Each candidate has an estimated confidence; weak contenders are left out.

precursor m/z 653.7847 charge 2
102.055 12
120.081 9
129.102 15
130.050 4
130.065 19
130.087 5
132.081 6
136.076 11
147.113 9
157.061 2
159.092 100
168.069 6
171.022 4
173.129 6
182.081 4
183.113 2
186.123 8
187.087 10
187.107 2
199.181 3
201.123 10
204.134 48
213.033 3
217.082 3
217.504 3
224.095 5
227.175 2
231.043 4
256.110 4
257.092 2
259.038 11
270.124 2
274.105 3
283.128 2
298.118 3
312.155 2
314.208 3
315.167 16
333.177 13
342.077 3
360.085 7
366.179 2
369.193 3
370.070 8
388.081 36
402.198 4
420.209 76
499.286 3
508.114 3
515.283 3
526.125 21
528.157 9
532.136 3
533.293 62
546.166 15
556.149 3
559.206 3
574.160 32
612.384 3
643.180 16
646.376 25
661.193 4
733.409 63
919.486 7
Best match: C(+39.99)DEWSIISEGK
Probability: 75%
Neutral mass: 1305.555 Da
Assignments: 102.055 -> imm(E), 129.102 -> y1-H2O, 130.087 -> y1-NH3, 147.113 -> y1, 159.092 -> imm(W), 173.129 -> internal SI-CO, 183.113 -> internal SI-H2O, 186.123 -> y2-H2O, 187.107 -> y2-NH3, 199.181 -> internal II-CO, 201.123 -> internal SI, 204.134 -> y2, 217.082 -> internal SE, 227.175 -> internal II, 231.043 -> a2, 259.038 -> b2, 274.105 -> internal SEG, 314.208 -> internal SII, 315.167 -> y3-H2O, 333.177 -> y3, 360.085 -> a3, 370.070 -> b3-H2O, 388.081 -> b3, 402.198 -> y4-H2O, 420.209 -> y4, 515.283 -> y5-H2O, 533.293 -> y5, 546.166 -> a4, 556.149 -> b4-H2O, 574.160 -> b4, 643.180 -> b5-H2O, 646.376 -> y6, 661.193 -> b5, 733.409 -> y7, 919.486 -> y8

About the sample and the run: Species sampled: Mus musculus. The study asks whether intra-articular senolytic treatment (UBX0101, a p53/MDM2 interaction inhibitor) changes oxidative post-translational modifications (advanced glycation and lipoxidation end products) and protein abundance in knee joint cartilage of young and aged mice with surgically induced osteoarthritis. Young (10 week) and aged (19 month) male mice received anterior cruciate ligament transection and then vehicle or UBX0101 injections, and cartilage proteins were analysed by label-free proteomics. Digestion protease: trypsin. What were the spectra measured on? Q Exactive HF.